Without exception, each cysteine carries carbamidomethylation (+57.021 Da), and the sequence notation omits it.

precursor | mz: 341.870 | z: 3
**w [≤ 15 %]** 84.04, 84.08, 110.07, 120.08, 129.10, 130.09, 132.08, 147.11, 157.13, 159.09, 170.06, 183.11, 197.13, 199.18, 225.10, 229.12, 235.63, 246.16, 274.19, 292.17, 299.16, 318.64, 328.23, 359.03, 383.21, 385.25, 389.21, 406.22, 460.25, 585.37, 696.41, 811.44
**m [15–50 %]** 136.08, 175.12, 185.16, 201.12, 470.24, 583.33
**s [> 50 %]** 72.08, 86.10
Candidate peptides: {"VLDIISHAR": "confident"}
Elemental formula: C45H78N14O13
Calculated mass: 1022.5873 Da
Bonds covered: 7 of 8
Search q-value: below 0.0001
Protein match: Large ribosomal subunit protein mL37 (Mrpl37, Q921S7)
Location: 154-162
Taxon: Mus musculus
Measured neutral mass: 1022.588 Da
Labelled peaks: y1 175.12 | y2 246.16 | y3 383.21 | y4 470.24 | y4^2 235.63 | y5 583.33 | y5^2 292.17 | y6 696.41 | y7 811.44 | y7^2 406.22 | a2 185.16 | internal IS-H2O 183.11 | internal IS 201.12 | internal SH 225.10 | internal LD 229.12 | immonium V 72.08 | immonium L/I 86.10 | immonium H 110.07

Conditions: The sample comes from Mus musculus. The sample: genotype: wild type. Enzyme used for proteolysis: trypsin. The mass spectrometer used was Q Exactive Plus, with HCD as the fragmentation method.